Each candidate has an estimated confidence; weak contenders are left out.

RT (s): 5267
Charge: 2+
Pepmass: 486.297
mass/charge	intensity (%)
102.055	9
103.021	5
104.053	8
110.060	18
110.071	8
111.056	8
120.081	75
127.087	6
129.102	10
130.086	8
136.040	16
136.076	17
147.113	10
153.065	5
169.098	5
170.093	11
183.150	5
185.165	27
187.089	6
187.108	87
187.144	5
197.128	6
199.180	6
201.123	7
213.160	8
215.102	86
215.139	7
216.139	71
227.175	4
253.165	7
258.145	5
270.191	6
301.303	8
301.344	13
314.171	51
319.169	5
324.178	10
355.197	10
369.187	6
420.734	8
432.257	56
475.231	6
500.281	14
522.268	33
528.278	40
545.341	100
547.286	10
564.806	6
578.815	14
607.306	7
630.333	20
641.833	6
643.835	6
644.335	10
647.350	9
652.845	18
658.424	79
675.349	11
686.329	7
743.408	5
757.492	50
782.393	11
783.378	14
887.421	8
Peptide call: DVVILGRSL
Chance of being right: 0.95
Molecular formula: C43H78N12O13
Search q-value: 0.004
From protein: Protein O-GlcNAcase (Oga, Q9EQQ9)
Location: 908-916
Organism: Mus musculus
Precursor neutral mass: 970.579 Da
Order not fixed by the main ion series: D1-V2, G6-L9
Fragment matches:
* 432.257 = y4
* 545.341 = y5
* 658.424 = y6
* 757.492 = y7
* 215.102 = b2
* 314.171 = b3
* 201.123 = y2-H2O
* 187.108 = a2
* 185.165 = int VI-CO
* 199.180 = int IL-CO
* 213.160 = int VI
* 227.175 = int IL

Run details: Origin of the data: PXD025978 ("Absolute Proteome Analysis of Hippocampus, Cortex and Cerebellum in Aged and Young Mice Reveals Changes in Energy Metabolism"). Origin (species): Mus musculus. The sample: strain: C57BL/10J; extract: SDS lysate, MED FASP LysC and trypsin digest. The protein sample was treated with trypsin for digestion. Instrument and fragmentation method: Q Exactive HF, HCD.